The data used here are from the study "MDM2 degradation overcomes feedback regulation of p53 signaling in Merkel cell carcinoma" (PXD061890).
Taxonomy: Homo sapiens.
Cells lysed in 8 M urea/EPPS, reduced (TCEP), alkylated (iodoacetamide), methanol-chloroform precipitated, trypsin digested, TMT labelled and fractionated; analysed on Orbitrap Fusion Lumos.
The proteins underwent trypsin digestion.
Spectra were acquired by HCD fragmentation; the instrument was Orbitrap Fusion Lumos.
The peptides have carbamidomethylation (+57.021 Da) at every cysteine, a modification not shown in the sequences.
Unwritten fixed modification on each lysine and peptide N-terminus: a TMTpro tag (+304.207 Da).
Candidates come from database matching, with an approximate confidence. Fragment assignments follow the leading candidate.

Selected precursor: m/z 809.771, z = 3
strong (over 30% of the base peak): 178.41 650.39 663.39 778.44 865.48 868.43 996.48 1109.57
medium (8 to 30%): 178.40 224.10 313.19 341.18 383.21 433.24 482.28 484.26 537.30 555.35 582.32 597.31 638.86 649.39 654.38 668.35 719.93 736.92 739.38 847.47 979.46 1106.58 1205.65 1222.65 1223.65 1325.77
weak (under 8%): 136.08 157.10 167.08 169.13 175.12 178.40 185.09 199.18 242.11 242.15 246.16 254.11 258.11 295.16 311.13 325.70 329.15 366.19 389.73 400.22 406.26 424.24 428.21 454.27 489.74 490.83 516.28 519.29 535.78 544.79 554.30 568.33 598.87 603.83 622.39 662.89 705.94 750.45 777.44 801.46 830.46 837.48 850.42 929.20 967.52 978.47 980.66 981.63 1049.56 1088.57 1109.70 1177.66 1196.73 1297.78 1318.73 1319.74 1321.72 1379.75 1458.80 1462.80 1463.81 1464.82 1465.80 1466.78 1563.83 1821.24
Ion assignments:
ion	m/z
y1	175.12
y2	246.16
y3	383.21
y4	482.28
y5	597.31
y6	668.35
y7	739.38
y8	868.43
y9	996.48
y10	1109.57
y11	1222.65
y12	1321.72
b1	406.26
b2	537.30
b3	650.39
b4	778.44
b5	865.48
b7	1049.56
b8	1106.58
b9	1205.65
b10	1318.73
y3-NH3	366.19
y8-H2O	850.42
y9-H2O	978.47
y9-NH3	979.46
y9-H2O^2	489.74
b2-H2O	519.29
b5-H2O	847.47
b8-H2O	1088.57
a3	622.39
a4	750.45
a5	837.48
a9	1177.66
internal GV	157.10
internal SP-H2O	167.08
internal SP	185.09
internal PSG-H2O	224.10
internal PSG	242.11
internal IQ	242.15
internal QE	258.11
internal QEA-H2O	311.13
internal QEA	329.15
internal PSGV	341.18
internal PSGVI	454.27
y11+i	1223.65
b10+i	1319.74
Plausible peptides:
- TMIQSPSGVILQEAADVHAR [99%]
Elemental formula: C98[13C]7H176N28[15N]2O33S | Bonds covered: 18 of 19 | Protein's organism: Homo sapiens | Order not fixed by the main ion series: P6-S7